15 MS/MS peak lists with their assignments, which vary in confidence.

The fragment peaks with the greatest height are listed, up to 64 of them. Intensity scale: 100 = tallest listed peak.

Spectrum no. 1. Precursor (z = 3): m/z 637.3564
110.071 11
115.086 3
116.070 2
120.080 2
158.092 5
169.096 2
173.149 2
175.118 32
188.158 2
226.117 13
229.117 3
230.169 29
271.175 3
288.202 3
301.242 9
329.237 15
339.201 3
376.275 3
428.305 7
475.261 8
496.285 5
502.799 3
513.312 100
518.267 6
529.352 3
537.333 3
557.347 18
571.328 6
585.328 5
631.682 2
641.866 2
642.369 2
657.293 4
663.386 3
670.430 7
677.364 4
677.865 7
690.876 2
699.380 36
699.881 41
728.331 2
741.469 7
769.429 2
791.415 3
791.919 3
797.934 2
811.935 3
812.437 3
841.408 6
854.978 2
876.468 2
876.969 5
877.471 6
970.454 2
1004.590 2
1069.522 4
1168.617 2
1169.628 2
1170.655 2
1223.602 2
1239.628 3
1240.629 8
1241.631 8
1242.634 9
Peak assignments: nothing assigned
Leading candidate: unassigned

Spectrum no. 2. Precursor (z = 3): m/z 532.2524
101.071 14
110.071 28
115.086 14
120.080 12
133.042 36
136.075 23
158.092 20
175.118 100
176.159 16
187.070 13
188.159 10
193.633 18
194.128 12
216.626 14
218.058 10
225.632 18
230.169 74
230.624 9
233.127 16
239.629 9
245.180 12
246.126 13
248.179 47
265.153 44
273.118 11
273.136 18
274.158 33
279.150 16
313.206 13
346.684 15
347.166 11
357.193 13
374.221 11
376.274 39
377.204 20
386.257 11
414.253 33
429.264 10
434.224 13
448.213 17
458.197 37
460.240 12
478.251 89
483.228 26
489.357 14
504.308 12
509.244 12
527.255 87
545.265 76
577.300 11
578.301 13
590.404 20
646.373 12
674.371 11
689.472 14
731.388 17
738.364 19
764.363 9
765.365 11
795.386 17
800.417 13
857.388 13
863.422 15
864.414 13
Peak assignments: nothing assigned
Leading candidate: no reliable match

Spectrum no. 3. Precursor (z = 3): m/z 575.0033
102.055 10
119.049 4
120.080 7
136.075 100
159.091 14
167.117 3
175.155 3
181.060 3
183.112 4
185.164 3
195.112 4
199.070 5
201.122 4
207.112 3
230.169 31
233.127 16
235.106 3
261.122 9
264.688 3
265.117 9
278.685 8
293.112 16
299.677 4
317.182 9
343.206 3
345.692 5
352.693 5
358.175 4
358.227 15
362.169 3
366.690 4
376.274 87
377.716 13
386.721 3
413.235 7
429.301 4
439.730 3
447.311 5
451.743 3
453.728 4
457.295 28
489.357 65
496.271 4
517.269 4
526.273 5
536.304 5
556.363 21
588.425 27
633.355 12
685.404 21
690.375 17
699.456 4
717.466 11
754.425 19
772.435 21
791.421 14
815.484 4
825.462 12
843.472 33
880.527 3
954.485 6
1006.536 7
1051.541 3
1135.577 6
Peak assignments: nothing assigned
Leading candidate: no reliable match

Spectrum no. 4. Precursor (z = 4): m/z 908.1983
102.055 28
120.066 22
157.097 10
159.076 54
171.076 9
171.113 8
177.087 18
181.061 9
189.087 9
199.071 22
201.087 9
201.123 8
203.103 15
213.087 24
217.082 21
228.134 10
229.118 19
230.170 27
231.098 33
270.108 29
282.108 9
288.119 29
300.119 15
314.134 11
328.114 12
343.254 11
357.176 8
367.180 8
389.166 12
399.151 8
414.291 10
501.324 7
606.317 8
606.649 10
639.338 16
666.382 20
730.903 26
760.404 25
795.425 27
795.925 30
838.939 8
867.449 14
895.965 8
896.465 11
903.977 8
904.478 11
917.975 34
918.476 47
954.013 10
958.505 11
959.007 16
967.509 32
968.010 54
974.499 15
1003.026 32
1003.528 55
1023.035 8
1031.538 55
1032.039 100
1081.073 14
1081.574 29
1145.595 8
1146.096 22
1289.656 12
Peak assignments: 1032.039 b17^2 iso1, 1003.528 b16^2 iso1, 1031.538 b17^2, 159.076 y2-18, 968.010 b15^2 iso1, 918.476 b14^2 iso1, 917.975 b14^2, 231.098 TE internal, 1003.026 b16^2, 967.509 b15^2, 795.925 b11^2 iso1, 1081.574 b18^2 iso1, 288.119 y3-18, 102.055 y1-18, 230.170 tag ion, 795.425 b11^2, 730.903 b10^2, 760.404 b6, 213.087 TE-18 internal, 199.071 ES-18 internal, 120.066 y1, 1146.096 b19^2 iso1, 217.082 ES internal, 666.382 b9^2, 229.118 VE internal, 177.087 y2, 959.007 b15-18^2 iso1, 974.499 b8, 203.103 TE-28 internal, 867.449 b13^2, 1081.073 b18^2, 389.166 y4-18, 343.254 b1, 958.505 b15-18^2, 157.097 GV internal, 228.134 VAG internal, 414.291 b2, 201.087 EA internal, 171.076 ST-18 internal, 189.087 ST internal, 1145.595 b19^2, 838.939 b12^2, 171.113 VA internal, 357.176 AGVE internal, 201.123 TV internal, 501.324 b3
Leading candidate: (+229.16)-LASSGDVDK(+229.16)EESGTVAGVESEAVVESTETEGT as its M+2 isotope (prob. 99%)
Calculated mass: 3626.7576 Da
Share of listed intensity explained: 84%
Protein: SR-related and CTD-associated factor 8 (Scaf8, Q6DID3)
Protein's organism: Mus musculus

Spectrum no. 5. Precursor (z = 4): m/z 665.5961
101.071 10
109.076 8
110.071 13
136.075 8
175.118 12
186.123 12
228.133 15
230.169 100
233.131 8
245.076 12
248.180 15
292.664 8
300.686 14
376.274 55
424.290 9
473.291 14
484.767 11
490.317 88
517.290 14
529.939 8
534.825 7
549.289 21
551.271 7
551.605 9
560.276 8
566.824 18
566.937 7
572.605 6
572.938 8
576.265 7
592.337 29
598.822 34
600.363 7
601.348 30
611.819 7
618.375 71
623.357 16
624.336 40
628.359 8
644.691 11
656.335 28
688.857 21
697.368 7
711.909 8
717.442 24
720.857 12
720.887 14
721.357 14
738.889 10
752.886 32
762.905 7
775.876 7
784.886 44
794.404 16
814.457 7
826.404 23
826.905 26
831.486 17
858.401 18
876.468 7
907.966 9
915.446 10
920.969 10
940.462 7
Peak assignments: 230.169 tag ion, 490.317 y2, 618.375 y3, 376.274 y1, 784.886 b9^2, 598.822 b6^2, 601.348 y3-17, 656.335 b7^2, 717.442 y4, 549.289 b5^2, 858.401 b10^2, 831.486 y5, 228.133 LN internal, 721.357 b8^2 iso1, 473.291 y2-17, 720.857 b8^2, 245.076 DE internal, 484.767 b4^2, 101.071 imm. Q, 775.876 b9-18^2, 600.363 y3-18, 814.457 y5-17
Leading candidate: (+229.16)-M(+31.99)SMK(+229.16)EVDEQM(+15.99)LNVQNK(+229.16) (prob. 60%) / (+229.16)-MSM(+31.99)K(+229.16)EVDEQM(+15.99)LNVQNK(+229.16) (prob. 30%)

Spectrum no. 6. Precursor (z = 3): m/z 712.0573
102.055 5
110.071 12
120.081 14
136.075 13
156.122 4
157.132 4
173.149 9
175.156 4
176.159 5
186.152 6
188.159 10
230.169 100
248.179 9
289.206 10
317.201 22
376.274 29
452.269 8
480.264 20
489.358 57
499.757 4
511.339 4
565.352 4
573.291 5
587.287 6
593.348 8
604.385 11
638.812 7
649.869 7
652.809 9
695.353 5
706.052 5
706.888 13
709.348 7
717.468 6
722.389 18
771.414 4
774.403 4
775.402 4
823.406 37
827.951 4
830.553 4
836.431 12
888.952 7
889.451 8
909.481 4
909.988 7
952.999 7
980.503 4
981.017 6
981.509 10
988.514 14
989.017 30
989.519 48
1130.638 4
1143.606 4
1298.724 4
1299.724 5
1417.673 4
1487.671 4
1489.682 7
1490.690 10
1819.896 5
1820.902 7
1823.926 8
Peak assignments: nothing assigned
Leading candidate: no confident match

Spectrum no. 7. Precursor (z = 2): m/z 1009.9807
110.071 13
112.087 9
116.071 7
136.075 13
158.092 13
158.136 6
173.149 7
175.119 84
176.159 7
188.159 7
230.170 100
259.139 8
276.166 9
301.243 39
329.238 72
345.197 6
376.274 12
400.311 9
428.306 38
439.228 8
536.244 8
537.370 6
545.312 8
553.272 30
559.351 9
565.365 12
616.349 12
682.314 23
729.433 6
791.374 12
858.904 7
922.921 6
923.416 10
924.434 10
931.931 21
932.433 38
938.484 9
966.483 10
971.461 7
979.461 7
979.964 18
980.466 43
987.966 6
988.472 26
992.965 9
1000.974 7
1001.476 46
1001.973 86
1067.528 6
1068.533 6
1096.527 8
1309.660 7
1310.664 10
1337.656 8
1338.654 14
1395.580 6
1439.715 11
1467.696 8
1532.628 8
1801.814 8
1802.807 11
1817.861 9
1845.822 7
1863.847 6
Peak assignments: 230.170 tag ion, 1001.973 precursor-17^2 iso1, 175.119 y1, 329.238 b1, 1001.476 precursor-17^2, 301.243 a1, 428.306 b2, 553.272 y4, 682.314 y5, 136.075 imm. Y, 110.071 imm. H, 158.092 y1-17, 565.365 b3, 923.416 b13^2 iso1, 1310.664 a9 iso1, 924.434 y7, 966.483 b6, 112.087 imm. R-17, 400.311 a2, 276.166 y2, 938.484 a6, 536.244 y4-17, 439.228 y3, 259.139 y2-17, 1337.656 b9, 1309.660 a9, 1000.974 precursor-18^2, 537.370 a3, 922.921 b13^2
Leading candidate: (+229.16)-VVHSYEELEENYTR with a sodium ion in place of a proton (+21.982 Da) (unlocalised) (prob. 90%)

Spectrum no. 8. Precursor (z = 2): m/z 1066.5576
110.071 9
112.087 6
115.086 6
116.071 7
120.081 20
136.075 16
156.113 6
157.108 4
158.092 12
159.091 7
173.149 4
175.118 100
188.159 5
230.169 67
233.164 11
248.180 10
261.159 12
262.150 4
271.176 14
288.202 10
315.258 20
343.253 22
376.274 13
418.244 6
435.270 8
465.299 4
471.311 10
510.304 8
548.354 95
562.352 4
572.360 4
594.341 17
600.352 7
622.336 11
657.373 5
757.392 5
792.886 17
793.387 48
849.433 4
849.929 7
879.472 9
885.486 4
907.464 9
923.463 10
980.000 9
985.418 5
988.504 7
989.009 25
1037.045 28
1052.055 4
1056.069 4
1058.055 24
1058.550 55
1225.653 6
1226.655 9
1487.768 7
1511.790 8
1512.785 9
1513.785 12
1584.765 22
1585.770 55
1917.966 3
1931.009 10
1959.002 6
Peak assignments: 175.118 y1, 548.354 y4, 230.169 tag ion, 1058.550 precursor-17^2 iso1, 1058.055 precursor-17^2, 1584.765 b13, 343.253 b1, 120.081 imm. F, 315.258 a1, 136.075 imm. Y, 271.176 y2-17, 261.159 IF internal, 158.092 y1-17, 233.164 IF-28 internal, 288.202 y2, 471.311 b2, 879.472 y7-18, 907.464 b6, 435.270 y3, 600.352 b3, 418.244 y3-17, 112.087 imm. R-17, 1225.653 y11, 657.373 b4, 157.108 y1-18, 572.360 a3
Leading candidate: (+229.16)-IQEGVESLAGYADIFLR, carrying a sodium ion in place of a proton (+21.982 Da) at an undetermined site (prob. 90%)
Protein: Propionyl-CoA carboxylase beta chain, mitochondrial (Pccb, Q99MN9)
Protein's organism: Mus musculus

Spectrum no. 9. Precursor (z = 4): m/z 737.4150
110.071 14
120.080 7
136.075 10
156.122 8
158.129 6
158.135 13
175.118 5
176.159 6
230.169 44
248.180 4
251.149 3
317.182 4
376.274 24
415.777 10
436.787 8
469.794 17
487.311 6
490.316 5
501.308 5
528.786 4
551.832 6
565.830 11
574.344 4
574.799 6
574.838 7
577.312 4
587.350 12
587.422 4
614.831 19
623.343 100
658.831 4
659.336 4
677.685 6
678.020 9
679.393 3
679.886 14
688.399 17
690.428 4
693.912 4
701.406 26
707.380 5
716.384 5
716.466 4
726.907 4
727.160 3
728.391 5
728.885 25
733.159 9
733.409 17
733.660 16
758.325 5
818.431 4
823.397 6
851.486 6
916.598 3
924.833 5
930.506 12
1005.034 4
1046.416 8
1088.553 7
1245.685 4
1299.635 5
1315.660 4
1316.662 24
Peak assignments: 623.343 b6^2, 230.169 tag ion, 728.885 b8-17^2, 376.274 y1, 614.831 b6-17^2, 733.409 precursor-17^4 iso1, 733.660 precursor-17^4 iso2, 110.071 imm. H, 679.886 b7^2, 565.830 b5^2, 678.020 b13^3 iso1, 733.159 precursor-17^4, 436.787 b3^2, 851.486 y13^2, 677.685 b13^3, 501.308 b4^2, 728.391 b8-18^2, 490.316 y2, 716.466 b2, 1245.685 b6, 587.422 b1, 690.428 y4, 251.149 LH internal, 916.598 y6
Leading candidate: (+229.16)-K(+229.16)EREEDIDLHLGDILTVNK(+229.16) and a sodium ion in place of a proton (+21.982 Da), position not fixed by the fragments (prob. 90%)
Protein: Phosphatidylinositol 3-kinase regulatory subunit alpha (Pik3r1, P26450)
Protein's organism: Mus musculus

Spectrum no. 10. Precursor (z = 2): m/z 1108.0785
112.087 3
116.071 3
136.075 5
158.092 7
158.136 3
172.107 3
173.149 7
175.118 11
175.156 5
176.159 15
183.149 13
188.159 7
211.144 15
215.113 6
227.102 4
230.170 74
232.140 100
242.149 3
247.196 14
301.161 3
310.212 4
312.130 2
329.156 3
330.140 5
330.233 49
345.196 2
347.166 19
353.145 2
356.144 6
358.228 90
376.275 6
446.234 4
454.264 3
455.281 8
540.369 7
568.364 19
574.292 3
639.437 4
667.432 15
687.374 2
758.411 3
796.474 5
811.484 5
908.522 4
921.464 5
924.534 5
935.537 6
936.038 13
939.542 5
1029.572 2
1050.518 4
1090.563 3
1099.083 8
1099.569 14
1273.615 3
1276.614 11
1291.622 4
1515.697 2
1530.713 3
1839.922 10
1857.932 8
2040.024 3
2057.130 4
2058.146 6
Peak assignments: 232.140 y2, 358.228 b1, 230.170 tag ion, 330.233 a1, 568.364 b3, 211.144 PL internal, 667.432 b4, 1099.569 precursor-17^2, 183.149 PL-28 internal, 175.118 y1, 1839.922 y16-18, 1099.083 precursor-18^2, 1857.932 y16, 455.281 b2, 540.369 a3, 158.092 y1-17, 215.113 y2-17, 136.075 imm. Y, 796.474 b5, 924.534 b6, 310.212 PLV internal, 639.437 a4, 1291.622 y11, 1530.713 y13-18, 112.087 imm. R-17, 329.156 y3-17, 1273.615 y11-18, 242.149 LQ internal
Leading candidate: (+229.16)-QPLVEQP(+15.99)EEYALQVNGR (prob. 65%) / something unlisted (prob. 35%)

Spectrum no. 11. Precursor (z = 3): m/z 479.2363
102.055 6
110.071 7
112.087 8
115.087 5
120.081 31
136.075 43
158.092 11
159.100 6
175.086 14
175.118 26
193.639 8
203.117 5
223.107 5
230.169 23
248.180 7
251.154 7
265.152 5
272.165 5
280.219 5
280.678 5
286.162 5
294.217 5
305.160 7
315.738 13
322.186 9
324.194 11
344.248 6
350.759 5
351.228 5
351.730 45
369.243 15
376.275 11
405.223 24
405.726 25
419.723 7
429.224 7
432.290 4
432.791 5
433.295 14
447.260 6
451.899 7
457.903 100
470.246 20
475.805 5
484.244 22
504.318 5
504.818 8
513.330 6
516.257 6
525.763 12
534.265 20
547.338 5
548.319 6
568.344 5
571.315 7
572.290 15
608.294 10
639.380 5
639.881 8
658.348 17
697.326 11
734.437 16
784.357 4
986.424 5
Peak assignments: 457.903 precursor-64^3, 136.075 imm. Y, 120.081 imm. F, 175.118 y1, 405.223 y3-64, 230.169 tag ion, 484.244 b5^2, 534.265 y4-64, 658.348 b3-17, 158.092 y1-17, 697.326 y5-64, 322.186 y2, 112.087 imm. R-17, 193.639 b1^2, 305.160 y2-17, 419.723 b4^2, 571.315 b2-17, 102.055 imm. E, 286.162 b2-17^2, 784.357 y6-64
Leading candidate: (+229.16)-RW(+15.99)SYEM(+15.99)FR (prob. 75%) / something unlisted (prob. 25%)

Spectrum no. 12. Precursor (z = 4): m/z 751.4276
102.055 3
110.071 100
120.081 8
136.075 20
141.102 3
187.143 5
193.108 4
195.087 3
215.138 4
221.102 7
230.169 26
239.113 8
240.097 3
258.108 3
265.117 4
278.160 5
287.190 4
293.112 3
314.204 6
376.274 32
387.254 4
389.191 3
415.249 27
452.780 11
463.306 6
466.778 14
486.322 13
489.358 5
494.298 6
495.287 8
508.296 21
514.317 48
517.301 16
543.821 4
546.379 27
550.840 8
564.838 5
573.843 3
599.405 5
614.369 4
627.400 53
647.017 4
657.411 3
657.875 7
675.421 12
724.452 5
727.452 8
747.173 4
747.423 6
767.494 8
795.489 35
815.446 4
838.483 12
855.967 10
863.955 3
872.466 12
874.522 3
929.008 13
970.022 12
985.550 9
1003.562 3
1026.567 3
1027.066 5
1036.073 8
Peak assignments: 110.071 imm. H, 627.400 b4, 514.317 b3, 795.489 b6, 376.274 y1, 546.379 y3, 415.249 b2, 230.169 tag ion, 508.296 b8-18^2, 136.075 imm. Y, 517.301 b8^2, 466.778 b7^2, 486.322 a3, 929.008 y14^2, 838.483 y5, 970.022 b16^2, 872.466 y13^2, 675.421 y4, 985.550 y15^2, 767.494 a6, 239.113 HT internal, 1036.073 y16^2, 657.875 y9^2, 221.102 HT-18 internal, 747.423 precursor-17^4 iso1, 724.452 b5, 1027.066 y16-18^2, 187.143 TL-28 internal, 599.405 a4, 489.358 y2, 564.838 b9-18^2, 815.446 y12^2, 215.138 TL internal, 747.173 precursor-17^4, 387.254 a2, 287.190 b1, 265.117 E(+21.98)L internal, 102.055 imm. E, 1026.567 b17^2, 863.955 y13-17^2, 657.411 y4-18, 573.843 b9^2, 293.112 YE internal
Leading candidate: (+229.16)-GQVLPAHTLLNTVDVELIYEGIK(+229.16) with a sodium ion in place of a proton (+21.982 Da) (unlocalised) (prob. 90%)
Protein: Acetyl-CoA carboxylase 1 (Acaca, Q5SWU9)
Protein's organism: Mus musculus

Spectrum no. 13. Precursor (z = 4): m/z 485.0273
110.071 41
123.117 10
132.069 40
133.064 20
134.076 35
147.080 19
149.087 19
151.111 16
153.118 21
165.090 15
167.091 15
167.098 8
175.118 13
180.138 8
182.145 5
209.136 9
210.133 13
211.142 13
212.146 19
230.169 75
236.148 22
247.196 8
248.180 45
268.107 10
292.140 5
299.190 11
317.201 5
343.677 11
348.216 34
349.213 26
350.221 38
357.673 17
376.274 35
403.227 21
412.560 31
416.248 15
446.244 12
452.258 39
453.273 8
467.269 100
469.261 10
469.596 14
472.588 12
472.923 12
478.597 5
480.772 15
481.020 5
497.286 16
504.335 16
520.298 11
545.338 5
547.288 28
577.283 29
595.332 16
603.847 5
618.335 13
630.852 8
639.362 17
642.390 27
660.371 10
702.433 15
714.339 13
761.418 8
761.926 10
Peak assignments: 230.169 tag ion, 110.071 imm. H, 376.274 y1, 412.560 b8^3, 547.288 b2, 639.362 y9^2, 504.335 y2, 595.332 y8-17^2, 497.286 y6^2, 416.248 b1, 702.433 y4, 480.772 precursor-17^4, 618.335 b8^2, 660.371 b3, 630.852 y9-17^2, 603.847 y8^2, 481.020 precursor-17^4 iso1, 478.597 b10^3
Leading candidate: (+229.16)-WMLAGRPH(+57.02)PTQK(+229.16) (prob. 75%) / something unlisted (prob. 25%)

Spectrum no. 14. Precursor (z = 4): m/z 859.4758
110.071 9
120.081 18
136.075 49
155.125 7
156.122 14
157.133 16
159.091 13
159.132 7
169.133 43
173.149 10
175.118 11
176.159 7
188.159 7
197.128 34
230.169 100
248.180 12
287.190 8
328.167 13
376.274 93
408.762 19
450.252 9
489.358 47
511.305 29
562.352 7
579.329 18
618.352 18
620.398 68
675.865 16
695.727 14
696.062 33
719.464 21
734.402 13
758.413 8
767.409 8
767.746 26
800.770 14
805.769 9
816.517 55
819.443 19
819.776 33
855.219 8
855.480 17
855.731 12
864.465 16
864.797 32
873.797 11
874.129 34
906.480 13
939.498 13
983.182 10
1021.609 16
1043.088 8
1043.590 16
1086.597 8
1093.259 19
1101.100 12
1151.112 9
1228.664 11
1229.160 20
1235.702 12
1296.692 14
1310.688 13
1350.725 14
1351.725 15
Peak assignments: 230.169 tag ion, 376.274 y1, 620.398 y3, 816.517 y5, 136.075 imm. Y, 489.358 y2, 169.133 PV-28 internal, 197.128 PV internal, 874.129 b18^3 iso1, 819.776 b17^3 iso1, 696.062 y15^3 iso1, 511.305 b5^2, 719.464 y4, 1229.160 b17^2 iso1, 408.762 y5^2, 819.443 b17^3, 618.352 b7^2, 1043.590 y15^2 iso1, 1021.609 b5, 675.865 b8^2, 1351.725 b8 iso1, 695.727 y15^3, 1350.725 b8, 328.167 PVM internal, 1235.702 b7, 873.797 b18^3, 1228.664 b17^2, 450.252 b2, 855.219 precursor-17^4, 287.190 b1, 1043.088 y15^2, 767.409 b15^3
Leading candidate: (+229.16)-GYVK(+229.16)DVDDGLK(+229.16)AAEEVGYPVMIK(+229.16) + a sodium ion in place of a proton (+21.982 Da) (site open) (prob. 90%)
Protein: Acetyl-CoA carboxylase 1 (Acaca, Q5SWU9)
Protein's organism: Mus musculus

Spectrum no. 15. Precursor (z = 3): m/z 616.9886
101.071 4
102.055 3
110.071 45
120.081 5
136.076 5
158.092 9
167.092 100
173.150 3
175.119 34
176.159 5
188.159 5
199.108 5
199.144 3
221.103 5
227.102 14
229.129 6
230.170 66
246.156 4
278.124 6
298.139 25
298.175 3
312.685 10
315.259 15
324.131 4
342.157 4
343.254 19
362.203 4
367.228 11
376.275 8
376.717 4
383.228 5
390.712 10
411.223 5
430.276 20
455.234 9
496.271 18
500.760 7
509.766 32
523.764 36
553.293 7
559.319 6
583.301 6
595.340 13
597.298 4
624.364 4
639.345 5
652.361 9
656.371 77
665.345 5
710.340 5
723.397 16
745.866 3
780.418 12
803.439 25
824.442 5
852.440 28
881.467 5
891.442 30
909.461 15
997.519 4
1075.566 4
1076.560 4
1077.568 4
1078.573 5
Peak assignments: 656.371 y6, 230.170 tag ion, 110.071 imm. H, 523.764 b6^2, 175.119 y1, 852.440 b5, 803.439 y7, 298.139 PEA internal, 430.276 y4, 496.271 b2, 723.397 b4, 227.102 PE internal, 595.340 b3, 367.228 b1, 158.092 y1-17, 229.129 y2-17, 559.319 y5, 824.442 a5, 120.081 imm. F, 199.108 PE-28 internal, 411.223 PEAL internal, 639.345 y6-17, 710.340 b9^2, 597.298 b7^2, 342.157 H(+57.02)F internal, 101.071 imm. Q, 246.156 y2, 362.203 b4^2, 997.519 y8, 324.131 EH(+57.02) internal, 102.055 imm. E, 298.175 b3^2, 745.866 b10^2
Leading candidate: (+229.16)-HEVQEH(+57.02)FPEALAR (prob. 60%) / (+229.16)-HEVQE(+57.02)HFPEALAR (prob. 10%) / something unlisted (prob. 30%)

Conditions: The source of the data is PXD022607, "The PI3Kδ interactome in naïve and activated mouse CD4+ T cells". The sample was taken from Mus musculus. Experimental condition: material: CD4+ T cell blasts; extract: streptavidin affinity purification; mixed: p110δ-AviTag vs control pull-down, unstimulated vs TCR-stimulated. The digesting enzyme was trypsin. Peptides were fragmented with HCD and the spectra were recorded on Q Exactive Plus.